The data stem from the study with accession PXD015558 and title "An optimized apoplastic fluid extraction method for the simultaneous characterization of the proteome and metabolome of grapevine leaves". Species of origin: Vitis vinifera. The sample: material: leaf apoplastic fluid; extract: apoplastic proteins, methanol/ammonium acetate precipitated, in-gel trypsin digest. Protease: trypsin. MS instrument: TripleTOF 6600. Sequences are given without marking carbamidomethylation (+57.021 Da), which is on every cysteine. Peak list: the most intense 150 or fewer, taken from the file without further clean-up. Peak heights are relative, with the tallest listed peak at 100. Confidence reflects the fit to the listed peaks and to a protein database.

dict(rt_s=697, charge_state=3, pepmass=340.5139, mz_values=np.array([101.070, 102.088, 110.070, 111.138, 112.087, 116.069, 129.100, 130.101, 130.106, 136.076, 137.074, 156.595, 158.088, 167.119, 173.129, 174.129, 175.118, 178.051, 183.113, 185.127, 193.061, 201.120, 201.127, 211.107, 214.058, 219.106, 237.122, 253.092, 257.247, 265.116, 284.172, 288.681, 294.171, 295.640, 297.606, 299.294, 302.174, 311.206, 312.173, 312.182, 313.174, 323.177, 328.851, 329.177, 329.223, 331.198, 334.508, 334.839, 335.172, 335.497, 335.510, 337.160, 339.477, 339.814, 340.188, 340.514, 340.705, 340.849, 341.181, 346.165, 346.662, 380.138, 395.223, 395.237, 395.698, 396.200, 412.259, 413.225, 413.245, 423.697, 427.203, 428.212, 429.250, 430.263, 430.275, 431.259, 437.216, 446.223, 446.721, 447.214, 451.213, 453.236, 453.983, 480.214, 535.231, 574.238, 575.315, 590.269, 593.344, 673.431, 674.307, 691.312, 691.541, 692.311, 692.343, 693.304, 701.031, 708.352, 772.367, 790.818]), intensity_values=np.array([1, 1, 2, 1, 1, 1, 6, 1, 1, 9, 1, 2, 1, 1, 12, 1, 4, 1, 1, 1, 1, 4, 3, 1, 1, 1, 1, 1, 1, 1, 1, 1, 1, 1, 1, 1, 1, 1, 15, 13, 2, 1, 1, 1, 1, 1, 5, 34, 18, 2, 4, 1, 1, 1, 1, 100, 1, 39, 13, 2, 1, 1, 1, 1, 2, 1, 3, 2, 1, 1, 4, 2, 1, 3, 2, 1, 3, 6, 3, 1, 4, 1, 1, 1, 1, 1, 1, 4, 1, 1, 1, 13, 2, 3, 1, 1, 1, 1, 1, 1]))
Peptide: KTVTYDHR
Est. probability: 0.99
Explained intensity: 84%
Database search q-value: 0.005
Cleavage: one end was not made by the enzyme
Assignments:
110.070	imm(H)
112.087	imm(R-NH3)
136.076	imm(Y)
156.595	y2²⁺
158.088	y1-NH3
173.129	int(TV-CO)
174.129	int(TV-CO)+i
175.118	y1
183.113	int(TV-H2O)
201.127	int(TV)
237.122	int(TY-CO)
253.092	int(DH)
265.116	int(TY)
294.171	y2-H2O
295.640	y4²⁺
302.174	int(TVT)
311.206	b3-H2O
312.182	y2
329.223	b3
334.508	parent-H2O³⁺
334.839	parent-NH3³⁺
335.172	parent-NH3³⁺+i
335.510	parent-NH3³⁺+2i
337.160	y5-H2O²⁺
340.514	parent³⁺
340.849	parent³⁺+i
341.181	parent³⁺+2i
346.165	y5²⁺
346.662	y5²⁺+i
395.698	y6²⁺
396.200	y6²⁺+i
412.259	b4-H2O
413.245	b4-NH3
427.203	y3
428.212	y3+i
430.263	b4
431.259	b4+i
437.216	y7-H2O²⁺
446.223	y7²⁺
446.721	y7²⁺+i
575.315	b5-H2O
590.269	y4
593.344	b5
674.307	y5-NH3
691.312	y5
692.311	y5+i
693.304	y5+2i
708.352	b6
772.367	y6-H2O